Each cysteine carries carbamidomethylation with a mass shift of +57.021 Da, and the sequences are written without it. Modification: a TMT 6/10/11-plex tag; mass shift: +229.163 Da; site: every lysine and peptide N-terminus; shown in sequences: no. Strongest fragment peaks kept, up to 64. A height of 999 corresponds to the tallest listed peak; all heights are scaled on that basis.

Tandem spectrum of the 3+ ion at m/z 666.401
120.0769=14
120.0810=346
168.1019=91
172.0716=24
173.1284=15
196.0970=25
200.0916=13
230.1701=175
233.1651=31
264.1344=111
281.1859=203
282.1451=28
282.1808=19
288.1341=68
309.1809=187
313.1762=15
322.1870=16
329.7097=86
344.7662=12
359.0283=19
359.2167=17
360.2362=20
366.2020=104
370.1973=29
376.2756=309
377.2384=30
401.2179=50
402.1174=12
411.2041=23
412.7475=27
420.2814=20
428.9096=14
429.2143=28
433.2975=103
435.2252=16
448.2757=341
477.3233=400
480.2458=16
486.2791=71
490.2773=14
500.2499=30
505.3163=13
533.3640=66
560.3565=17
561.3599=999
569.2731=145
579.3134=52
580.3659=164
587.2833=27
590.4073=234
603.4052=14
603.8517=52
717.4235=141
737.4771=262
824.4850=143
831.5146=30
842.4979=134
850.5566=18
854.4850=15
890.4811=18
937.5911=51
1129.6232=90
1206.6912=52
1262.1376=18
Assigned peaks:
- 376.2756: y1 +K
- 477.3233: y2 +T
- 590.4073: y3 +L
- 737.4771: y4 +F
- 850.5566: y5 +I
- 937.5911: y6 +S
- 377.2384: b1 +F
- 448.2757: b2 +A
- 561.3599: b3 +I
- 842.4979: b6 +PPS
- 360.2362: y4-18^2
- 824.4850: b6-18
- 1129.6232: b9-18
- 420.2814: a2
- 533.3640: a3
- 264.1344: internal-PPS-18
- 282.1451: internal-PPS
- 282.1808: internal-AIP
- 429.2143: internal-PPSF
- 500.2499: internal-PPSFA
- 587.2833: internal-PPSFAS
- 120.0810: imm(F)
- 230.1701: intact tag
Peptide matches:
* FAIPPSFASIFLTK: secure, 99%
Formula: C93[13C]8H155N17[15N]2O22
Theoretical neutral mass: 1996.1803 Da
Share of listed intensity explained: 65%
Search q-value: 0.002

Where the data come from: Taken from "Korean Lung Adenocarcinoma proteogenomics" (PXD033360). Sample organism: Homo sapiens. Recorded for this sample: material: lung tissue; clinical group: never-smoker lung adenocarcinoma without EGFR or ALK alteration; extract: tryptic peptides, high-pH reversed-phase fraction, global proteome; fraction: 12. For digestion, trypsin was used. Fragmentation: HCD; instrument: Q Exactive.